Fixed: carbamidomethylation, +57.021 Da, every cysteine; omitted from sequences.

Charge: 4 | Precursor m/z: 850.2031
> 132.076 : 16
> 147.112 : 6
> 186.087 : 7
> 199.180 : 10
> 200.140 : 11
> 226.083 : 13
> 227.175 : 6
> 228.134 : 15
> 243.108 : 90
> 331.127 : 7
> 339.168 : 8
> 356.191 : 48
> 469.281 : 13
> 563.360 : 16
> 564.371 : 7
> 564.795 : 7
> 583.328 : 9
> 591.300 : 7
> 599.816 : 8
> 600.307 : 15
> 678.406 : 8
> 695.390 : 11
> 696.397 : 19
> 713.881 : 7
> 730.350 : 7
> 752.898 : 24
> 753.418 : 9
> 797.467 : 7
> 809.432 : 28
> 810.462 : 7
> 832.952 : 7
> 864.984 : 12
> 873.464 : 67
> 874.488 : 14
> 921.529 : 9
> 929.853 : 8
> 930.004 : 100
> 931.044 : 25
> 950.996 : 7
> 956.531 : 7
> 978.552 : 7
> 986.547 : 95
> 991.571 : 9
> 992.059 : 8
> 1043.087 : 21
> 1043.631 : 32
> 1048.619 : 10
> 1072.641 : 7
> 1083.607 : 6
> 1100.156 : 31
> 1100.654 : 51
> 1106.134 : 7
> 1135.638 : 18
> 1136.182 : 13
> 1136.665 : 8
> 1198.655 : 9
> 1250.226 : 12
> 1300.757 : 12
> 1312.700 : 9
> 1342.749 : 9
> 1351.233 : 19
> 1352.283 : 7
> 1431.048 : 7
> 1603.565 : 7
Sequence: NQILNLTTDN[+0.9840]ANILLQIDNARLAADDFRLK - 0.70; alternatively NQILNLTTDNANILLQIDNARLAADDFRLK picked at isotope +1 - 0.15; alternatively NQILNLTTDNAN[+0.9840]ILLQIDNARLAADDFRLK - 0.10; alternatively NQILN[+0.9840]LTTDNANILLQIDNARLAADDFRLK - 0.05
Protein: Keratin, type I cytoskeletal 10 (KRT10, P13645); Taxon: Homo sapiens; Precursor neutral mass: 3396.783 Da
Explained peaks, taking the likeliest candidate:
- 147.112: y1
- 563.360: y4
- 678.406: y5
- 695.390: y12++
- 752.898: y13++
- 809.432: y14++
- 873.464: y15++
- 930.004: y16++
- 986.547: y17++
- 1043.087: y18++
- 1135.638: y20++
- 243.108: b2
- 356.191: b3
- 469.281: b4
- 583.328: b5
- 696.397: b6
- 797.467: b7
- 200.140: y3-NH3++
- 226.083: b2-NH3
- 339.168: b3-NH3
- 186.087: int AN
- 199.180: int IL-CO
- 227.175: int IL
- 228.134: int LN

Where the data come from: The biological material was derived from Homo sapiens. Protease: trypsin. How were the ions fragmented? By HCD.